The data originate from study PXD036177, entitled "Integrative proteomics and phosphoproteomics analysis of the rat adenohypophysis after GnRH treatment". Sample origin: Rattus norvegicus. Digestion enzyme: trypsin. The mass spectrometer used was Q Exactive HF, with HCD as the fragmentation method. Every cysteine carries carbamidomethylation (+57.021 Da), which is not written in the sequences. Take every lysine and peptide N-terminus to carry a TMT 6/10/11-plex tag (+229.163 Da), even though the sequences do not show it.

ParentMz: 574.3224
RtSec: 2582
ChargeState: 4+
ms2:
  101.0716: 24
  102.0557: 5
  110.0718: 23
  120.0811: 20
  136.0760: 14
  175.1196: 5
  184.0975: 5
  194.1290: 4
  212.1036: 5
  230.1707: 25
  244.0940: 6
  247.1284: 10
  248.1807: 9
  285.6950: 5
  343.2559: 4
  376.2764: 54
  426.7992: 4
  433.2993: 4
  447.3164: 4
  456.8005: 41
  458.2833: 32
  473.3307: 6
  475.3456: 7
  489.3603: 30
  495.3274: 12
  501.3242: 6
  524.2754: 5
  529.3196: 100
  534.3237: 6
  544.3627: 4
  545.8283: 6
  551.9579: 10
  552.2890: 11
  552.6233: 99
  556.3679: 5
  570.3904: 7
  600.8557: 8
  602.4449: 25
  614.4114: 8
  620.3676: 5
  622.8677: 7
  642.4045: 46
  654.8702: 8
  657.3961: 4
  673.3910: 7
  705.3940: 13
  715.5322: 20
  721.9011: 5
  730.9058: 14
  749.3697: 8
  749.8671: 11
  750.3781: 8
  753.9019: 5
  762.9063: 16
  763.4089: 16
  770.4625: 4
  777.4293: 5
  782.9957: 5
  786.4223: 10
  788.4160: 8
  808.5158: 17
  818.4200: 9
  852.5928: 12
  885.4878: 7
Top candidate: LDALQDTGM[Oxidation]N[Deamidated]HHLLLK [good, 95%]
Modifications: oxidation on M9 and deamidation on N10 | Theoretical neutral mass: 2293.2506 Da | Bond coverage: 13 of 15 | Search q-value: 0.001 | Protein: Nucleobindin-2 (Nucb2, Q9JI85) | Residues: 122-137 | Stretches of unproven order: G8-N10
Annotated peaks:
101.0716,imm. Q
110.0718,imm. H
230.1707,whole tag
244.0940,int(QD)
343.2559,b1
376.2764,y1
426.7992,y5++
458.2833,b2
489.3603,y2
495.3274,y6++
501.3242,a3
529.3196,b3
602.4449,y3
614.4114,a4
622.8677,y9-CH4SO++
642.4045,b4
654.8702,y9++
673.3910,y10-CH4SO++
705.3940,y10++
715.5322,y4
730.9058,y11-CH4SO++
753.9019,y11-H2O++
762.9063,y11++
763.4089,y11++ M+1
770.4625,b5
818.4200,y12-NH3++
852.5928,y5
885.4878,b6